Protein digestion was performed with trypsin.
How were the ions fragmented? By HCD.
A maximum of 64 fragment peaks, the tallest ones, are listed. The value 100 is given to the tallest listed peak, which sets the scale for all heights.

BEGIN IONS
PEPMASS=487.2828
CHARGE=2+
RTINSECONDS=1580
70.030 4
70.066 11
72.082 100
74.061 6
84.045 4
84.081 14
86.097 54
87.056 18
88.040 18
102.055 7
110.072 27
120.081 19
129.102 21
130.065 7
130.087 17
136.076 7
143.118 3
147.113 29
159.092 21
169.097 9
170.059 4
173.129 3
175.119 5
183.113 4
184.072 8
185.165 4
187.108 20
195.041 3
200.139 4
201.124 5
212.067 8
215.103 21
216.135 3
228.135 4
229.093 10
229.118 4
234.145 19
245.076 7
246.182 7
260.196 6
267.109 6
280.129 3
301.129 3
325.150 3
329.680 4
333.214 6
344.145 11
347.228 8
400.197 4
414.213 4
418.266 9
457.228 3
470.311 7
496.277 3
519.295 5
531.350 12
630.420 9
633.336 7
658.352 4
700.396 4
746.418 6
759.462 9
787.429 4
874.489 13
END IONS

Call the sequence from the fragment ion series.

At charge 2+, a precursor m/z of 487.2828 gives a neutral mass of 972.551 Da.

y ions, from the C-terminus, starting at water plus a proton (19.018):
y1 147.113: +128.095 = K
y2 246.182: +99.069 = V
y3 347.228: +101.046 = T
y4 418.266: +71.038 = A
y5 531.350: +113.084 = L/I
y6 630.420: +99.070 = V
y7 759.462: +129.042 = E
y8 874.489: +115.027 = D
From: last y ion; to: whole peptide (MH+); difference: 99.07 = V

b fragments, read from the N-terminus, starting with one proton (1.007):
b2 215.103: +214.096 = a mass that would fit D + V
b3 344.145: +129.042 = E

We match the spectrum to VDEVLATVK, calculated mass 972.549 Da. The ladders do not distinguish L from I.

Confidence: secure
Explained peaks: immonium V at 72.082, immonium T at 74.061, immonium E-H2O at 84.045, immonium K-NH3 at 84.081, immonium L/I at 86.097, immonium D at 88.040, immonium E at 102.055, y1-H2O at 129.102, y1-NH3 at 130.087, y1 at 147.113, a2 at 187.108, y4-NH3²⁺ at 201.124, b2 at 215.103, EV internal at 229.118, DE internal at 245.076, y2 at 246.182, b3 at 344.145, y3 at 347.228, y4 at 418.266, DEVL internal at 457.228, y5 at 531.350, y6 at 630.420, y7 at 759.462, y8 at 874.489